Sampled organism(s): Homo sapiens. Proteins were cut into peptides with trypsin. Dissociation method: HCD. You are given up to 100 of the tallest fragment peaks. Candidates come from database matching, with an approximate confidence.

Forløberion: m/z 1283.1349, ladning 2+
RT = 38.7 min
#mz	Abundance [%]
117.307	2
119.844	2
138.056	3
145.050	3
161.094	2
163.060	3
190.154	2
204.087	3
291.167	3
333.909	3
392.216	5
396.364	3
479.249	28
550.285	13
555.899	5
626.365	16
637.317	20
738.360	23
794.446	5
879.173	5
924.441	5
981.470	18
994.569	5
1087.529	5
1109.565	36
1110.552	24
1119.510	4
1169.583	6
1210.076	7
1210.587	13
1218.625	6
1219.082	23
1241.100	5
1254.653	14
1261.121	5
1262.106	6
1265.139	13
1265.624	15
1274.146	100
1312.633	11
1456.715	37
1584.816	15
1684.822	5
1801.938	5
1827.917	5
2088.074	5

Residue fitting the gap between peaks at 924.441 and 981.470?
Spacing 57.029 -> glycine (G), residue mass 57.021.

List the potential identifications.
EVLQRPASIMESDKGWTSASTSGK [99%]

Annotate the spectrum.
291.167 [y3]; 392.216 [y4]; 479.249 [y5]; 550.285 [y6]; 637.317 [y7]; 738.360 [y8]; 924.441 [y9]; 981.470 [y10]; 1109.565 [y11]; 1218.625 [y23++]; 626.365 [b5]; 794.446 [b7]; 994.569 [b9]; 1254.653 [b11]; 1456.715 [b13]; 1584.816 [b14]; 1827.917 [b16]; 1087.529 [b20++]; 1210.076 [b23++]; 1274.146 [precursor-H2O++]; 1210.587 [b23++ isotope]

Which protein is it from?
Parathyroid hormone/parathyroid hormone-related peptide receptor (PTH1R, Q03431), residues 54 to 77.

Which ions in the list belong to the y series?
y3, y4, y5, y6, y7, y8, y9, y10, y11 and y23.